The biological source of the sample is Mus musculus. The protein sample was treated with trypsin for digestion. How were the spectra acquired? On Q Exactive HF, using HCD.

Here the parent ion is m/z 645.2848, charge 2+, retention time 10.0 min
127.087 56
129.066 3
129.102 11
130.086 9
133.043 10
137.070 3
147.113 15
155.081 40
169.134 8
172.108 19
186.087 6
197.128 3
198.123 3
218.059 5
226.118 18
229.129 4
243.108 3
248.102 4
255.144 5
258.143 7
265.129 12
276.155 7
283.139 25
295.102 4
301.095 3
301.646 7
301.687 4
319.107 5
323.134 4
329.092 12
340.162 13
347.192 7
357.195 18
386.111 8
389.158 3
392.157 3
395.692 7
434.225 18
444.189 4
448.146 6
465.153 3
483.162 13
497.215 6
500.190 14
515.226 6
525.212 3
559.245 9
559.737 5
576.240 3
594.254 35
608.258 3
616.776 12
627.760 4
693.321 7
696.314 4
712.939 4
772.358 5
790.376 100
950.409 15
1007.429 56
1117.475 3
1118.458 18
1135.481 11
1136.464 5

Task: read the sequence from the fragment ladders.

Precursor (2+) at m/z 645.2848: neutral mass 1288.555 Da.

For the y series, read from the C-terminus and start from water plus a proton (19.018):
y1 147.113: +128.095 = K
y2 276.155: +129.042 = E
y3 347.192: +71.037 = A
y4 434.225: +87.033 = S
y5 594.254: +160.029 = C(+57.02)
y6 693.321: +99.067 = V
y7 790.376: +97.055 = P
y8 950.409: +160.033 = C(+57.02)
y9 1007.429: +57.020 = G
y10 1135.481: +128.052 = Q
Last y -> MH+ (whole peptide): 154.08 = a gap (could be G + P, in either order)

With a proton (1.007) as the starting point, the b ladder from the N-terminus reads:
b2 155.081: +154.074 = a gap (could be G + P, in either order)
b3 283.139: +128.058 = Q
b4 340.162: +57.023 = G
b5 500.190: +160.028 = C(+57.02)
b7 696.314: +196.124 = a gap (could be P + V, in either order)

These singly charged ions give only part of the sequence: [154.074]QGC(cam)PVC(cam)SAEK.

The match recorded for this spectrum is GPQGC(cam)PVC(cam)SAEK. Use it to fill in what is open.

GP weighs 154.074, for the gap of 154.074.
The peptide's calculated mass is 1288.554 Da.

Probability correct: 99%
Fragment annotation: 790.376 (y7), 1007.429 (y9), 127.087 (a2), 155.081 (b2), 594.254 (y5), 283.139 (b3), 1118.458 (y10-NH3), 434.225 (y4), 226.118 (int PQ), 950.409 (y8), 147.113 (y1), 500.190 (b5), 340.162 (b4), 483.162 (b5-NH3), 616.776 (y11(2+)), 265.129 (b3-H2O), 1135.481 (y10), 129.102 (y1-H2O), 133.043 (Imm-C(cam)), 130.086 (y1-NH3), 559.245 (y10-H2O(2+)), 169.134 (int PV-CO), 693.321 (y6), 395.692 (y7(2+)), 347.192 (y3), 276.155 (y2), 258.143 (y2-H2O), 515.226 (int PVC(cam)SA), 186.087 (int QG), 448.146 (int C(cam)SAE), 255.144 (a3), 319.107 (int C(cam)SA), 772.358 (y7-H2O), 218.059 (int GC(cam)), 559.737 (y10-NH3(2+)), 444.189 (int PVC(cam)S), 696.314 (b7), 323.134 (b4-NH3), 576.240 (y5-H2O), 137.070 (b2-H2O), 301.095 (int C(cam)SA-H2O), 197.128 (int PV), 608.258 (y11-NH3(2+)), 1117.475 (y10-H2O), 198.123 (int PQ-CO)